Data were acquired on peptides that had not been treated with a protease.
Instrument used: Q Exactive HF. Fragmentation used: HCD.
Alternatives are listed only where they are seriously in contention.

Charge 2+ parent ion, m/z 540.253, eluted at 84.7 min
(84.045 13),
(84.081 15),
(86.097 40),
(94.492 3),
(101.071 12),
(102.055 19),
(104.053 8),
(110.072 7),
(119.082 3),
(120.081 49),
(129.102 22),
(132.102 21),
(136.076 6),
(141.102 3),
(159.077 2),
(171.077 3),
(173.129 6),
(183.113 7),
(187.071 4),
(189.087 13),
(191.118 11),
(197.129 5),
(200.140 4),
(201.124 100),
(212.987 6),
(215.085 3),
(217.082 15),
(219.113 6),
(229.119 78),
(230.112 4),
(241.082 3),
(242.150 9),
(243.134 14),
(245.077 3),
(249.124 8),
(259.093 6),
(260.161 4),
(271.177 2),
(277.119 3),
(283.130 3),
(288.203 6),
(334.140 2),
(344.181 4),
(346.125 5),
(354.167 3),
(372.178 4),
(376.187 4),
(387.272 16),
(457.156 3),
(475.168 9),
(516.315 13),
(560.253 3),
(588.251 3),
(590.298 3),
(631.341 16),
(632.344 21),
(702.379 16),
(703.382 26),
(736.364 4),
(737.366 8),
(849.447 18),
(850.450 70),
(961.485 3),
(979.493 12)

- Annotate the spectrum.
  immonium E-H2O 84.045 | immonium L/I 86.097 | immonium Q 101.071 | immonium E 102.055 | immonium M 104.053 | y1 132.102 | a2 189.087 | b2 217.082 | y2-H2O 242.150 | y2-NH3 243.134 | y2 260.161 | y3-NH3 344.181 | b3 346.125 | b4-H2O 457.156 | b4 475.168 | a5 560.253 | b5 588.251

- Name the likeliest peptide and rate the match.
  {"SEEEIMTQL": 0.99}
Likely also present: VEFADEVRL, charge 2, m/z 539.28; its peaks: b2 229.119 | y2 288.203 | b3 376.187 | y3 387.272 | y4 516.315 | y5 631.341 | y6 702.379 | y7 849.447